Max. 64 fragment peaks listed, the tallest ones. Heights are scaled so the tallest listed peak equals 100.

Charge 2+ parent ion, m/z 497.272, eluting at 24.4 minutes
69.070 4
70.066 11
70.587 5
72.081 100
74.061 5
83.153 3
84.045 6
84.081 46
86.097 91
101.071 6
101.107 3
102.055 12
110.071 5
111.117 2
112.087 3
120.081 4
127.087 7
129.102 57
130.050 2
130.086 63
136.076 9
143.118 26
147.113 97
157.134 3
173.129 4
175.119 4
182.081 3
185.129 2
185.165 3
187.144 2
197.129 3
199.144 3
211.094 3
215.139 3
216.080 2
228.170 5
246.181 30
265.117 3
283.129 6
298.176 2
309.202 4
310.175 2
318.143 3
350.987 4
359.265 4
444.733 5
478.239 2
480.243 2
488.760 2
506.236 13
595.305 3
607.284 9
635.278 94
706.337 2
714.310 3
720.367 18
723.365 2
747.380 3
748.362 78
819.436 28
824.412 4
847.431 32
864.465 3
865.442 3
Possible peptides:
1) [Carbamidomethyl]-RYEEIVK (confidence 0.35)
2) RYE[Carbamidomethyl]EIVK (confidence 0.05)
Positional isomers that this scan does not fully resolve.
Precursor neutral mass: 992.529 Da
Fragment assignments for the leading candidate: 72.081 = V immonium, 147.113 = y1, 635.278 = b4, 86.097 = L/I immonium, 748.362 = b5, 130.086 = y1-NH3, 129.102 = y1-H2O, 84.081 = K-NH3 immonium, 847.431 = b6, 246.181 = y2, 819.436 = a6, 720.367 = a5, 506.236 = b3, 102.055 = E immonium, 136.076 = Y immonium, 607.284 = a4, 84.045 = E-H2O immonium, 228.170 = y2-H2O, 359.265 = y3, 101.107 = K immonium, 318.143 = b4++, 112.087 = R-NH3 immonium, 478.239 = a3, 488.760 = p-NH3++

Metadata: Sample details: material: lung. enzyme=trypsin. The fragmentation method was HCD.